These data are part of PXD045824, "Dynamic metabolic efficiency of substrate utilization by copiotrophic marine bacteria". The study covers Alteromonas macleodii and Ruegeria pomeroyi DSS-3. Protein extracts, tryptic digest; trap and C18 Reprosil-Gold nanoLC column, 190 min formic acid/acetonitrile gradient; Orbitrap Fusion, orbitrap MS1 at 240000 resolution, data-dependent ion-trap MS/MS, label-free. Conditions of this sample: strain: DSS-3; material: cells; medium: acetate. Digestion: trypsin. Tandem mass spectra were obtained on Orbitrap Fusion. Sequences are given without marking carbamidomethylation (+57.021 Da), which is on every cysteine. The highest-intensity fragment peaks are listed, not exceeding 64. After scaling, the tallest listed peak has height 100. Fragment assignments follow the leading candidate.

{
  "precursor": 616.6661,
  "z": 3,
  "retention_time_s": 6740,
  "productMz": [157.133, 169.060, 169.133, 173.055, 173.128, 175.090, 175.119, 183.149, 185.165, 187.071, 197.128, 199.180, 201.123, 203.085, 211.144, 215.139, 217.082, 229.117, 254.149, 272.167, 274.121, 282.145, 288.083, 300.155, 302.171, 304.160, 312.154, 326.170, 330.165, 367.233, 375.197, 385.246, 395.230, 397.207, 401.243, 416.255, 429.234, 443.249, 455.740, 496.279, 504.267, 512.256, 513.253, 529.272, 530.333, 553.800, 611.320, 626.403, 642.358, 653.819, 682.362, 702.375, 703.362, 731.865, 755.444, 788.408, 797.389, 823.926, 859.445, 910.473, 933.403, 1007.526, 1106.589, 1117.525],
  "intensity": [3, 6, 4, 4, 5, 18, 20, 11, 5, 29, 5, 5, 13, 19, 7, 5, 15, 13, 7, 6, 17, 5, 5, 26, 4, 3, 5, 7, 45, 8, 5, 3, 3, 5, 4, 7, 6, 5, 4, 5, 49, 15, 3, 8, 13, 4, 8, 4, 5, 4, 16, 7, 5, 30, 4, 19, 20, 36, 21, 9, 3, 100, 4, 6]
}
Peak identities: 175.119 (y1), 304.160 (y2), 375.197 (y3), 512.256 (y4), 611.320 (y5), 682.362 (y6), 797.389 (y7), 910.473 (y8), 455.740 (y8^2+), 1007.526 (y9), 504.267 (y9^2+), 1106.589 (y10), 553.800 (y10^2+), 187.071 (b2), 300.155 (b3), 169.060 (b2-18), 282.145 (b3-18), 395.230 (b4-18), 496.279 (b5-18), 169.133 (internal VP-28), 183.149 (internal PL-28), 197.128 (internal VP), 201.123 (internal DL-28), 211.144 (internal PL), 215.139 (internal IT), 217.082 (internal TD), 229.117 (internal DL), 312.154 (internal ITD-18), 326.170 (internal PLD), 330.165 (internal ITD), 385.246 (internal GLIT), 397.207 (internal PLDA), 429.234 (internal TDLV), 443.249 (internal LITD)
Top candidate: EGLITDLVPLDAVHAER
Probability: 0.99
Alternative assignments: none
Modifications: none; Monoisotopic mass: 1846.9789 Da; Precursor error: -1.3 ppm; Share of listed intensity explained: 63%; Cleavages seen: 12 of 16; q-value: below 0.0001; Protein: Replication protein, putative (SPOA0303, Q5LKS6); Protein positions: 74-90; Residues the ladder does not order: E1-G2, I4-L7